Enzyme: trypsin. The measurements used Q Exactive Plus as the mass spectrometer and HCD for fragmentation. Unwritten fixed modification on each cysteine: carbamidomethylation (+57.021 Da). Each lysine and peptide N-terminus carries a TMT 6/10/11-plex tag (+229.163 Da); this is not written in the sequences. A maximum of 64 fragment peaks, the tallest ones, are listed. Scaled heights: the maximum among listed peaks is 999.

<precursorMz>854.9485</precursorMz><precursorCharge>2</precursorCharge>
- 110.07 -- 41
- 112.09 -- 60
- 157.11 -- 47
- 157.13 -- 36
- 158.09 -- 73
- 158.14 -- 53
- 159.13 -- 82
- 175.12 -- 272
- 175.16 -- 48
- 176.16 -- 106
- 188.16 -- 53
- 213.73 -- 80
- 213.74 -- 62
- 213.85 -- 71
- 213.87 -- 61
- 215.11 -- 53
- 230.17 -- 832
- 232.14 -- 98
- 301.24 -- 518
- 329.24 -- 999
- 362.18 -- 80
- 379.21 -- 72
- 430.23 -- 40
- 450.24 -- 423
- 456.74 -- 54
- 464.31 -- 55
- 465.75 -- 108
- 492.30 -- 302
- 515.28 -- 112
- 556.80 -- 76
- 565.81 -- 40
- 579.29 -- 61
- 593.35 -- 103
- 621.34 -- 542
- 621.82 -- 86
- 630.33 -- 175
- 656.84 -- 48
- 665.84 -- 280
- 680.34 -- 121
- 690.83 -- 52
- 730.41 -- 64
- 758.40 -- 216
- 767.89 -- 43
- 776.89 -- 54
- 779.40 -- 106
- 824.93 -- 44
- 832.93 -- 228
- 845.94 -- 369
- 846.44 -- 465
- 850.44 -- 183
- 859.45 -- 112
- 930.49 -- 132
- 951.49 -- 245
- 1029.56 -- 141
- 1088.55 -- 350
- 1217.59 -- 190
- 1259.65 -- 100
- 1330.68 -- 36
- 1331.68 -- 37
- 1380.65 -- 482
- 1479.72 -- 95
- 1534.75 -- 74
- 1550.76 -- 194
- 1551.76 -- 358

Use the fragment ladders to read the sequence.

Taking the precursor at m/z 854.9485 with its charge of 2+, we get a neutral mass of 1707.882 Da.

y ladder (C-terminus first), start = water + proton (19.018):
y1 175.12: +156.10 = R
y2 232.14: +57.02 = G
y3 379.21: +147.07 = F
y4 450.24: +71.03 = A
y5 579.29: +129.05 = E
y6 680.34: +101.05 = T
y7 779.40: +99.06 = V
y8 850.44: +71.04 = A
y9 951.49: +101.05 = T
y10 1088.55: +137.06 = H
y11 1217.59: +129.04 = E
y12 1380.65: +163.06 = Y
From the final y ion to the whole peptide (MH+): 328.24 = V with the terminal +229.16

b series (read from the N-terminus; start 1.007, a proton):
b1 329.24: +328.23 = V with the terminal +229.16
b2 492.30: +163.06 = Y
b3 621.34: +129.04 = E
b4 758.40: +137.06 = H
b5 859.45: +101.05 = T
b6 930.49: +71.04 = A
b7 1029.56: +99.07 = V
b9 1259.65: +230.09 = a gap, perhaps E + T, or M + V
b10 1330.68: +71.03 = A
Last b ion to whole peptide (MH+, less water): 360.20 = a stretch that the mass alone does not identify

The peptide in the match is VYEHTAVTEAFGR, at 1707.878 Da by calculation.

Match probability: 99%
Fragment matches: H immonium = 110.07; R-NH3 immonium = 112.09; y1-H2O = 157.11; y1-NH3 = 158.09; y1 = 175.12; y2-NH3 = 215.11; cleaved tag = 230.17; y2 = 232.14; a1 = 301.24; b1 = 329.24; y3-NH3 = 362.18; y3 = 379.21; y4 = 450.24; b6-H2O 2+ = 456.74; a2 = 464.31; b6 2+ = 465.75; b2 = 492.30; b7 2+ = 515.28; b8-H2O 2+ = 556.80; b8 2+ = 565.81; y5 = 579.29; a3 = 593.35; b3 = 621.34; b9 2+ = 630.33; b10-H2O 2+ = 656.84; b10 2+ = 665.84; y6 = 680.34; y12 2+ = 690.83; a4 = 730.41; b4 = 758.40; b12 2+ = 767.89; y7 = 779.40; p-H2O 2+ = 845.94; p-H2O 2+ isotope = 846.44; y8 = 850.44; b5 = 859.45; b6 = 930.49; y9 = 951.49; b7 = 1029.56; y10 = 1088.55; y11 = 1217.59; b9 = 1259.65; b10 = 1330.68; b10 isotope = 1331.68; y12 = 1380.65